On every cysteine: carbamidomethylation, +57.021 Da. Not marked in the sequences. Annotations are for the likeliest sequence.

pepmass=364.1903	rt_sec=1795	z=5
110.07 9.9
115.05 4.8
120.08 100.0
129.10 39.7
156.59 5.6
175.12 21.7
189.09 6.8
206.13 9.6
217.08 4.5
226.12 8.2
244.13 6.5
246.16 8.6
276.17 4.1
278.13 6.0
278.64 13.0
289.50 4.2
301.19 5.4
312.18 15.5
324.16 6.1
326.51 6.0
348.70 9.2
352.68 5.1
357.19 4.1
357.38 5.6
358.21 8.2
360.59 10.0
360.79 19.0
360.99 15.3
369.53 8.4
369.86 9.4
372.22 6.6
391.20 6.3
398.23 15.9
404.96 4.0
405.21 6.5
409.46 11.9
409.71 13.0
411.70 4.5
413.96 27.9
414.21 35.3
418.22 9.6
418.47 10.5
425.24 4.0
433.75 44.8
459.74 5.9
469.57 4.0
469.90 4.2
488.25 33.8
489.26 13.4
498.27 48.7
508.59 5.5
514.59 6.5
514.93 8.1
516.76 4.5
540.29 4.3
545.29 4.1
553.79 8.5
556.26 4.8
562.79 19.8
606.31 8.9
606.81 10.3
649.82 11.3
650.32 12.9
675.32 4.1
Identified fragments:
  175.12 y1
  312.18 y2
  156.59 y2 2+
  206.13 y3 2+
  540.29 y4
  348.70 y5 2+
  398.23 y6 2+
  433.75 y7 2+
  289.50 y7 3+
  498.27 y8 2+
  562.79 y9 2+
  606.31 y10 2+
  649.82 y11 2+
  514.59 y13 3+
  276.17 b2
  391.20 b3
  411.70 b7 2+
  469.57 b12 3+
  425.24 y7-NH3 2+
  489.26 y8-H2O 2+
  553.79 y9-H2O 2+
  360.59 precursor-H2O 5+
  360.79 precursor-NH3 5+
  189.09 internal SE-CO
  217.08 internal SE
  244.13 internal KD
  372.22 internal KDK
  110.07 immonium H
  120.08 immonium F
  360.99 precursor-NH3 5+ M+1
  469.90 b12 3+ M+1
  514.93 y13 3+ M+1
  606.81 y10 2+ M+1
  650.32 y11 2+ M+1
Plausible peptides:
1. FKDKSSEEAVREVHR (99%)
Formula: C77H125N25O26
Mass error: -4.2 ppm
Matched intensity: 60%
Protein match: Tubulin polymerization-promoting protein (TPPP, O94811)
Location: 128-142
Protein's organism: Homo sapiens
Precursor neutral mass: 1815.915 Da

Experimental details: Taxonomy: Homo sapiens. The peptides come from proteins digested with trypsin. Fragmentation | HCD.